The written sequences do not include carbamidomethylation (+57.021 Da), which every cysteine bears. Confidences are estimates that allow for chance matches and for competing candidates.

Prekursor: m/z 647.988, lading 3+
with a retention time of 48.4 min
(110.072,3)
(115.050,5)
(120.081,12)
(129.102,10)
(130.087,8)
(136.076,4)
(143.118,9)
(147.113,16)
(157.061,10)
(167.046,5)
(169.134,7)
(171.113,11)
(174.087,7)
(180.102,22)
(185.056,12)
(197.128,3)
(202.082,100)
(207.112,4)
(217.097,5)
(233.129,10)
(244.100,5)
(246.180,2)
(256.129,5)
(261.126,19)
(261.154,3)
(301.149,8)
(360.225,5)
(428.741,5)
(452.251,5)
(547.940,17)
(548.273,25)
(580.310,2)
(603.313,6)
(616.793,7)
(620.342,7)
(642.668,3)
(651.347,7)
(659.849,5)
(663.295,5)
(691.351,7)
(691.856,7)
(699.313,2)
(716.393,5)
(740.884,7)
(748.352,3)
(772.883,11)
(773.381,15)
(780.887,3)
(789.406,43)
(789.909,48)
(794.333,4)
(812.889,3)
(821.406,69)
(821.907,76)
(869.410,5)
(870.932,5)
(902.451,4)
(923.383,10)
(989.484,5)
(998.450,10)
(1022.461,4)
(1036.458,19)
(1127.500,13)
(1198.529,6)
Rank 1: SNVPYVM[+15.9949]NRGSTPYGGVK (fairly confident, 90%)
Cleavages seen: 8 of 17; Observed mass: 1940.942 Da
Annotation: {"129.102": "y1-H2O", "130.087": "y1-NH3", "136.076": "Y immonium", "147.113": "y1", "174.087": "a2", "185.056": "b2-NH3", "202.082": "b2", "246.180": "y2", "301.149": "b3", "360.225": "y4", "547.940": "y15+++", "548.273": "y15+++ M+1", "603.313": "y6-NH3", "620.342": "y6", "691.351": "y13++", "691.856": "y13++ M+1", "740.884": "y14-CH4SO++", "772.883": "y14++", "773.381": "y14++ M+1", "789.406": "y15-CH4SO++", "789.909": "y15-CH4SO++ M+1", "812.889": "y15-NH3++", "821.406": "y15++", "821.907": "y15++ M+1", "870.932": "y16++"}

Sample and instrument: This one is from Homo sapiens. The sample: method: Q Exactive, LC-MS/MS. MS/MS fragmentation: HCD.